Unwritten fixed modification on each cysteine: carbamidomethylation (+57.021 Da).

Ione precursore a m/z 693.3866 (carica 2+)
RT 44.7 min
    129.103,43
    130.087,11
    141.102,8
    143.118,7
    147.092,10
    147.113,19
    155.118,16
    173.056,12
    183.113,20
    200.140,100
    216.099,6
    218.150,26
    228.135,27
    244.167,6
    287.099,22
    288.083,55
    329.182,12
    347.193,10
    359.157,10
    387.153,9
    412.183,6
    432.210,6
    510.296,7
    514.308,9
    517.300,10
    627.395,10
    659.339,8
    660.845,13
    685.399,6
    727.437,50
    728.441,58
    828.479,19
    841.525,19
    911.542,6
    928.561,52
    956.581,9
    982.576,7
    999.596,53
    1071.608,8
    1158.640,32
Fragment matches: 147.113 -> y(1)+, 218.150 -> y(2)+, 347.193 -> y(3)+, 517.300 -> y(5)+, 727.437 -> y(7)+, 828.479 -> y(8)+, 956.581 -> y(9)+, 1071.608 -> y(10)+, 1158.640 -> y(11)+, 228.135 -> b(2)+, 659.339 -> b(6)+, 129.103 -> y(1)-H2O+, 130.087 -> y(1)-NH3+, 329.182 -> y(3)-H2O+, 412.183 -> b(4)-H2O+, 200.140 -> a(2)+, 432.210 -> int. SDKT, 510.296 -> int. PLGIE
Best candidate: NISDKTPLGIEAK - confident, 99%
Modified residues: none | Elemental formula: C60H104N16O21 | Error: +1.8 ppm | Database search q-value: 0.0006 | Measured neutral mass: 1384.759 Da | Order taken from the database: N1-I2, P7-L8, G9-I10

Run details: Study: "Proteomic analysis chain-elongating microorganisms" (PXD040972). A chain-elongating enrichment culture dominated by Clostridium kluyveri was grown in batch bioreactors with ethanol as the only substrate (or with added acetate or butyrate) to test whether the catabolic stoichiometry shifts, for example to direct ethanol-to-hexanoate conversion. Whole-cell shotgun proteomics compared biomass from the inoculum with samples taken at the start of later metabolic phases of the ethanol-only batch, each injected in technical replicate. Cell pellets lysed by bead beating in TEAB/NaDOC/B-PER, TCA precipitation, reduction, alkylation, trypsin digestion, HLB SPE; nanoLC C18 (EASY-nLC 1200) with Q Exactive Plus Orbitrap, DDA top 10, label-free quantification. Experimental condition: organism: Clostridium kluyveri-dominated enrichment culture; material: cell pellet; medium: mineral medium. For digestion, trypsin was used. Peptides were fragmented with HCD.